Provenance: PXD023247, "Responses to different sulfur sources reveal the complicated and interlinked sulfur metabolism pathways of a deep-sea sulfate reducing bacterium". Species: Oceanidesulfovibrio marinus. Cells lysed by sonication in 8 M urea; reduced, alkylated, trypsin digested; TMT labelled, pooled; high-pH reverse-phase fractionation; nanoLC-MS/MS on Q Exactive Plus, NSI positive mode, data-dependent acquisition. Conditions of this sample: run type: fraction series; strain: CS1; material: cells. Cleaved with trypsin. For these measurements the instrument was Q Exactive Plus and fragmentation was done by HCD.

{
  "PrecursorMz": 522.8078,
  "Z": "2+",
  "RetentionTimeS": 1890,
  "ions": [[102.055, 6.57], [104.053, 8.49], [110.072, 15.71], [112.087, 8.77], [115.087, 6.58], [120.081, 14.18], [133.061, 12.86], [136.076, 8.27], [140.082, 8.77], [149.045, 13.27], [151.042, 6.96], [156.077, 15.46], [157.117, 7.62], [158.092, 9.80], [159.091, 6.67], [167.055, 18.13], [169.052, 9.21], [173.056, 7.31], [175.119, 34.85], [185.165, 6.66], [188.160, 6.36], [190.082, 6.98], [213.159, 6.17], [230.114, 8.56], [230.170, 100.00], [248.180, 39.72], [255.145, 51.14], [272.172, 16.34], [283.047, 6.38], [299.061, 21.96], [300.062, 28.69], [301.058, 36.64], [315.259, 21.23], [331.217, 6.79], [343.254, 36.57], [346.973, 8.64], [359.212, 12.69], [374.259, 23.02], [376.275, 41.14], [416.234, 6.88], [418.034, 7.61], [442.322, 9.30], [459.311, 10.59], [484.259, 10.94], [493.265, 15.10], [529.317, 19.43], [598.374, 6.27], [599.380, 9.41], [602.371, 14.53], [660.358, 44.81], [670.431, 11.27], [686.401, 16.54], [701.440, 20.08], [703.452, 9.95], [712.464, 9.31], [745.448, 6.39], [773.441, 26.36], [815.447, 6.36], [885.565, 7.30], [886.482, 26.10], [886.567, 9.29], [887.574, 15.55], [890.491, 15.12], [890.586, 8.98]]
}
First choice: [TMT6plex]-EGLMLPR
Assignment confidence: confident, 99%
Other possibilities: -
Elemental formula: C43[13C]4H82N11[15N]O12S; Cleavages seen: 6 of 6; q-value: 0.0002; Protein: N-acetyltransferase (DQK91_07260, A0A6P1ZIR3); Position in protein: 31-37; Organism: Oceanidesulfovibrio marinus; Residues the ladder does not order: none
Peak annotations: 102.06 = immonium E, 104.05 = immonium M, 112.09 = immonium R-NH3, 158.09 = y1-NH3+, 175.12 = y1+, 230.17 = intact tag, 255.15 = y2-NH3+, 272.17 = y2+, 331.22 = a1+, 359.21 = b1+, 416.23 = b2+, 529.32 = b3+, 660.36 = b4+, 686.40 = y6+, 745.45 = a5+, 773.44 = b5+